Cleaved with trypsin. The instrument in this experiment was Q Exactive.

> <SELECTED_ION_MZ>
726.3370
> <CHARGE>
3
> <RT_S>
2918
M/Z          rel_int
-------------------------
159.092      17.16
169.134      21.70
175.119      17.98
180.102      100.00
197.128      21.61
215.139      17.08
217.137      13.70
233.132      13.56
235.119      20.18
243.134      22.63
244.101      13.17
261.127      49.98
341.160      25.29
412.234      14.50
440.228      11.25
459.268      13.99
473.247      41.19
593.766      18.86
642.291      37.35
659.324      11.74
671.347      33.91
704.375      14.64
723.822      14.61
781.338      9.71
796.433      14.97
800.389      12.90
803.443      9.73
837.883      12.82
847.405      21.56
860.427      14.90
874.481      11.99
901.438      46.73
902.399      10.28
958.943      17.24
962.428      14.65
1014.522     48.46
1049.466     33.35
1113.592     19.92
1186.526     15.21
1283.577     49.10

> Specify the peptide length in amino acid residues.
Residue count: 18.

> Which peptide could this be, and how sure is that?
IM[+15.9949]LEIDYPHSDSTWPNSR
Confidence in the match: high, 99%

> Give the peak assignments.
imm. W	159.09
y1	175.12
b2-CH4SO	197.13
internal-LE-CO	215.14
a2	233.13
internal-PH	235.12
internal-LE	243.13
b2	261.13
y4	473.25
y10²⁺	593.77
y11²⁺	642.29
y5	659.32
y12²⁺	723.82
y13²⁺	781.34
y14²⁺	837.88
y7	847.41
y15²⁺	902.40
y16²⁺	958.94
y8	962.43
y9	1049.47
y10	1186.53
y11	1283.58
Looks chimeric with: VHPDAALVALDESPAM[+15.9949]LDAAR [z=3] - b7 704.38, b8 803.44, y8 860.43, b9 874.48